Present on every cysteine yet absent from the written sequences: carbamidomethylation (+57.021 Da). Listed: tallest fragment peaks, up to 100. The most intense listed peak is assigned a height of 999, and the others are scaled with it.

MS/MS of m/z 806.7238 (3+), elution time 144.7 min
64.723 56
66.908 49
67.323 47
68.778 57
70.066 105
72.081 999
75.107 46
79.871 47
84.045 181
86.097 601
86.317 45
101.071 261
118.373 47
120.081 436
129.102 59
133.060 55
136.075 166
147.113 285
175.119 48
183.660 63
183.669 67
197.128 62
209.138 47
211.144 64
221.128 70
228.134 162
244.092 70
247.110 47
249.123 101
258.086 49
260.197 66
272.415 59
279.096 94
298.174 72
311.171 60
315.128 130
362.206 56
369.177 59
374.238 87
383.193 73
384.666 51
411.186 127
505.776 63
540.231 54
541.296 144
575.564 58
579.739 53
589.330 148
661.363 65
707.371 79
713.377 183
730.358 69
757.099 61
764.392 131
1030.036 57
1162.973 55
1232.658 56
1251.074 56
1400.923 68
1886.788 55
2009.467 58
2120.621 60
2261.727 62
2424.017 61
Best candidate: VPTSGVFYDQVQADFGGFENLK
Conf.: 0.90
Chemical formula: C111H160N26O35
Monoisotopic mass: 2417.1539 Da
Mass error: -1.8 ppm
Share of listed intensity explained: 60%
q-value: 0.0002
From protein: Superoxide dismutase [Mn], mitochondrial (SOD2, J9VWW9)
Protein's organism: Cryptococcus neoformans
Precursor neutral mass: 2417.150 Da
Peaks accounted for:
imm P: 70.07
imm V: 72.08
imm E-H2O: 84.05
imm L/I: 86.10
imm Q: 101.07
imm F: 120.08
y1-H2O: 129.10
imm Y: 136.08
y1: 147.11
b2: 197.13
int QV: 228.13
int DQ: 244.09
y2: 260.20
int YD: 279.10
b3: 298.17
int QAD: 315.13
y3: 374.24
b6: 541.30
y6: 707.37
y7: 764.39

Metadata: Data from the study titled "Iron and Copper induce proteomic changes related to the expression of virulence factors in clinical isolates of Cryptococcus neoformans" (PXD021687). Material from Cryptococcus neoformans VNI was analysed. The sample: strain: clinical isolate 2807 (VNI); material: cytoplasmic protein extract of yeast cells; medium: minimal medium. The peptides come from proteins digested with trypsin. The mass spectrometer used for acquisition was Q Exactive HF.